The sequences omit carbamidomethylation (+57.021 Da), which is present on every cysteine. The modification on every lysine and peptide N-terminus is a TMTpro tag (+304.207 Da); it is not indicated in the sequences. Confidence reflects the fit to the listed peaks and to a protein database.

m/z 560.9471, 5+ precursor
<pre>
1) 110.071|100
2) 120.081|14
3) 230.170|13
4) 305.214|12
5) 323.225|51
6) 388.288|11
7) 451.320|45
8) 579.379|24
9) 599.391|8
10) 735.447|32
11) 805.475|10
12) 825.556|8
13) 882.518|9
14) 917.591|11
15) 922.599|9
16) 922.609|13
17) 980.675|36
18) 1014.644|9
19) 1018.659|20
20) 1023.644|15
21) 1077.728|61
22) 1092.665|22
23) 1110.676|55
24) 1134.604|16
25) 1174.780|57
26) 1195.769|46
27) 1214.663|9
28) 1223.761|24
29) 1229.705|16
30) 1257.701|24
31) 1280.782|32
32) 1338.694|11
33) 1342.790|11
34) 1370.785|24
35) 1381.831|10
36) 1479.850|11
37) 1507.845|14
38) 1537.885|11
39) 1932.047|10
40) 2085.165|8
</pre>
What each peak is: 451.32 y(1), 980.68 y(3), 1077.73 y(4), 1174.78 y(5), 922.60 b(4), 1023.64 b(5), 1110.68 b(6), 1223.76 b(7), 1280.78 b(8), 1381.83 b(9), 579.38 y(5)-NH3++, 1092.67 b(6)-H2O, 1537.89 b(11)-H2O, 1195.77 a(7), 305.21 tag ion
Candidate sequences:
* KGAGTSLGTSSAPPPKK | almost certain, 99%
Theoretical neutral mass: 2799.6965 Da | Error: +0.9 ppm | Share of listed intensity explained: 50% | Bonds covered: 10 of 16 | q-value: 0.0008 | Taxon: Rattus norvegicus

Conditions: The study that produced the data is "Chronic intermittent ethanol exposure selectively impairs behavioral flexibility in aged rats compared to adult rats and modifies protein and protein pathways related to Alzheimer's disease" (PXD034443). The analysed material came from Rattus norvegicus. The sample: material: hippocampus; time: young adult (8 weeks old at start); tmt mix: ethanol gavage and water gavage rats; fraction: 20. enzyme=trypsin. The mass spectrometer was Q Exactive HF.